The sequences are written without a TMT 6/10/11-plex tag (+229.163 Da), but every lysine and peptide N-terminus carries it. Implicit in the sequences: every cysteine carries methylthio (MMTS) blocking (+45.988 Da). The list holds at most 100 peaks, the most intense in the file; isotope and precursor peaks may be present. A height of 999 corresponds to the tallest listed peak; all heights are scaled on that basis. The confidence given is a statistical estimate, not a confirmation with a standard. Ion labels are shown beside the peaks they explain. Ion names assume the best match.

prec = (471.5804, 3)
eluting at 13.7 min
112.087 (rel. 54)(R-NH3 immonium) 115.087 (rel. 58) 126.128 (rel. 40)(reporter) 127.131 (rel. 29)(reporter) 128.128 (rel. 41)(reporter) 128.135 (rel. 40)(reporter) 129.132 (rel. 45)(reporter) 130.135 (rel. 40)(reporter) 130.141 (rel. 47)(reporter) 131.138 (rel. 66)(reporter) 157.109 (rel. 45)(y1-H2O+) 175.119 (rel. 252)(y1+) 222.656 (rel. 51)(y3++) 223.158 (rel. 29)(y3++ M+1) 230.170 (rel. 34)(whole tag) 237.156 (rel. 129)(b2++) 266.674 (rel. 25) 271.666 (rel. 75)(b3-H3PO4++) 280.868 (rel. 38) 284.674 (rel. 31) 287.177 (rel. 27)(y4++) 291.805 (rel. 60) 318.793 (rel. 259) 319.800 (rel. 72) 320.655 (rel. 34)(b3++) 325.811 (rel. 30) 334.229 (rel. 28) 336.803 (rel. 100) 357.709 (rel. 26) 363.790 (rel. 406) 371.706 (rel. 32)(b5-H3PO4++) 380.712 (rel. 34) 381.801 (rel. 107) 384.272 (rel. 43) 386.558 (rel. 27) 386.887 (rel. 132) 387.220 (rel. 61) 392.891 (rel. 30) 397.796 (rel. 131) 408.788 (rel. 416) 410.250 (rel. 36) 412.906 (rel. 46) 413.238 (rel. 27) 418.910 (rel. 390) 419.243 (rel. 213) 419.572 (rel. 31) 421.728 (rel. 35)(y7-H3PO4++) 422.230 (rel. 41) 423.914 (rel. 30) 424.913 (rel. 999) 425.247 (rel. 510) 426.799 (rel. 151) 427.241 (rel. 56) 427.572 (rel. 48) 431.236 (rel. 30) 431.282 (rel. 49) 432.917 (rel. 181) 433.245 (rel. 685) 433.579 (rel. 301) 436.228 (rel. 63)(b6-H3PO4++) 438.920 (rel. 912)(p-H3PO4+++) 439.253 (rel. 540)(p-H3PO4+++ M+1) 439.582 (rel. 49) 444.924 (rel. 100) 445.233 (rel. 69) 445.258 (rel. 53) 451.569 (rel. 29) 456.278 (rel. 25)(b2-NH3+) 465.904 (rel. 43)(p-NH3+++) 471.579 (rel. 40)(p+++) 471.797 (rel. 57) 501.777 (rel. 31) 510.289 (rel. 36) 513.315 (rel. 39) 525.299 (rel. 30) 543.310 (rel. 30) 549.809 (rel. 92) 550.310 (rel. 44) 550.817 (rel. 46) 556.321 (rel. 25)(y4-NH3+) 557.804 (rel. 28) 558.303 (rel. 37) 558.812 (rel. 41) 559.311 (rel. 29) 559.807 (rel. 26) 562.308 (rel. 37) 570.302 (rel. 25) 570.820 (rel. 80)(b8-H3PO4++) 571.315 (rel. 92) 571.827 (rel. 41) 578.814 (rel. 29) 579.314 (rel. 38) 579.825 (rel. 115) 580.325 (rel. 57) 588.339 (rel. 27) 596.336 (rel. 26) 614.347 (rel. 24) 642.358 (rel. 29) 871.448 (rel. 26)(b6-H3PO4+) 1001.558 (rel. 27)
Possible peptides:
- SRS[+79.9663]AEELRR	0.99
Formula: C51[13C]4H99N19[15N]O21P
Explained intensity: 28%
Backbone bonds with an ion: 5 of 8
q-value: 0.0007
Protein: Periaxin (Prx, O55103)
Position in protein: 5-13
Organism: Mus musculus

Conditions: Origin (species): Mus musculus. Sample conditions: strain: C57BL/6J; material: quadriceps muscle; extract: TiO2 phosphopeptide enrichment (acetyl-lysine flow-through); sex: male; mixed groups: young, aged, aged + Corylin, pooled reference. Proteolytic enzyme: trypsin. Note that the instrument was Orbitrap Fusion Lumos.